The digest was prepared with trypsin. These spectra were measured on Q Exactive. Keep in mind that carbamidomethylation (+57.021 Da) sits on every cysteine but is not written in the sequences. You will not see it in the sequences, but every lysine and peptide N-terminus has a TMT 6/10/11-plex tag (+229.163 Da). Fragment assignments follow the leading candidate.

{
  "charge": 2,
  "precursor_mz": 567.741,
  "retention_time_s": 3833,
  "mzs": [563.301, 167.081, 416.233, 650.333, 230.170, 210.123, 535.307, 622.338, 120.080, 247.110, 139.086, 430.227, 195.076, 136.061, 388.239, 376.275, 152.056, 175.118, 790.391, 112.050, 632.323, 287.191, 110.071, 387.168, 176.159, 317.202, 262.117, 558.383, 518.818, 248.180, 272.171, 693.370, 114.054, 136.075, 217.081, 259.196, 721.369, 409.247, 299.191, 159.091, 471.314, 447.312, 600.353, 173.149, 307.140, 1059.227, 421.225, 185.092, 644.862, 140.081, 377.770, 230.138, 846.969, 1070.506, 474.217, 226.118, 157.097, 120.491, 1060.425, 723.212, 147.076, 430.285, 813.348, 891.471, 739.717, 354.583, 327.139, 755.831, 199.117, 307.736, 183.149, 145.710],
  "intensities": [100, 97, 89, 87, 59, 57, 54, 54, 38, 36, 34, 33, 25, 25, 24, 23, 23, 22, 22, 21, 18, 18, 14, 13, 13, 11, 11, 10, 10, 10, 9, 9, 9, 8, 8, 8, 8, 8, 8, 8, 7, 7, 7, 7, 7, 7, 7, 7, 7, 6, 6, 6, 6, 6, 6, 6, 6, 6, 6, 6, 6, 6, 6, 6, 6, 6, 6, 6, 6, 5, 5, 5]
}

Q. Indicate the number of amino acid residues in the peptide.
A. It contains 8 residues.

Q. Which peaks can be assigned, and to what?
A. 247.110 y2+; 287.191 b1+; 416.233 b2+; 563.301 b3+; 650.333 b4+; 721.369 b5+; 387.168 y4-H3PO4+; 632.323 b4-H2O+; 790.391 b6-H3PO4+; 259.196 a1+; 388.239 a2+; 535.307 a3+; 622.338 a4+; 693.370 a5+; 120.080 immonium F; 230.170 intact tag

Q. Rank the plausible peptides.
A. GEFSAS[Phospho]PM, confident

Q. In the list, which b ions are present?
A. b1, b2, b3, b4 and b5.